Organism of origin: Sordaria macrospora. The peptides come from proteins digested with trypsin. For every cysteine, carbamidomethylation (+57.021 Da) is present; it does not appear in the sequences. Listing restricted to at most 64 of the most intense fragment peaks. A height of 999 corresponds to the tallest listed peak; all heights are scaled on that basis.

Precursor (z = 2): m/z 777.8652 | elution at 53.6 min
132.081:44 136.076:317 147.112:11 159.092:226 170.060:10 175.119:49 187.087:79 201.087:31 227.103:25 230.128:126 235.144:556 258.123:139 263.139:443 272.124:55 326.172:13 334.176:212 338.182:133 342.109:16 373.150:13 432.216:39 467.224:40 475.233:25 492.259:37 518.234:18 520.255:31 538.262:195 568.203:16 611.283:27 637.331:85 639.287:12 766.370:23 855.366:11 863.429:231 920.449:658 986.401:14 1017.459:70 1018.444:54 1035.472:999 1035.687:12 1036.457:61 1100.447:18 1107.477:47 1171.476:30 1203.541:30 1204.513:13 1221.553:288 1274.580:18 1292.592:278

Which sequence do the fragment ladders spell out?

Precursor (2+) at m/z 777.8652: neutral mass 1553.716 Da.

Reading the y ions from the C-terminus, with water plus a proton (19.018) as the start:
y1 175.119: +156.101 = R
y2 338.182: +163.063 = Y
y3 467.224: +129.042 = E
y4 538.262: +71.038 = A
y5 637.331: +99.069 = V
y6 766.370: +129.039 = E
y7 863.429: +97.059 = P
y8 920.449: +57.020 = G
y9 1035.472: +115.023 = a gap consistent with D
y10 1221.553: +186.081 = W
y11 1292.592: +71.039 = A
Last y ion to whole peptide (MH+): 262.13 = perhaps V + Y (order unknown)

b ladder, read from the N-terminal end, beginning with a proton (1.007):
b2 263.139: +262.132 = perhaps V + Y (order unknown)
b3 334.176: +71.037 = A
b4 520.255: +186.079 = W
b(n) 1017.459: +497.204 = a gap of unknown composition

Partial sequence: [gap 262.132]AW[gap 115.023]GPEVAEYR.

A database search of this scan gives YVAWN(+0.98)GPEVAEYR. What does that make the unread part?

262.132 = YV (calculated 262.132)
115.023 = N(+0.98) (calculated 115.027)
The whole peptide comes to 1553.715 Da, against 1553.716 measured.

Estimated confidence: confident, 99%
Interpreted peaks: Imm-Y (136.076); Imm-W (159.092); y1 (175.119); int. AE (201.087); int. PE (227.103); int. AW-28 (230.128); a2 (235.144); int. AW (258.123); b2 (263.139); int. PEV (326.172); b3 (334.176); y2 (338.182); int. AWN(+0.98) (373.150); y7^2+ (432.216); y3 (467.224); a4 (492.259); b4 (520.255); y4 (538.262); y10^2+ (611.283); y5 (637.331); y6 (766.370); y7 (863.429); y8 (920.449); b9 (1017.459); y9-17 (1018.444); y9 (1035.472); y10-18 (1203.541); y10 (1221.553); y11-18 (1274.580); y11 (1292.592)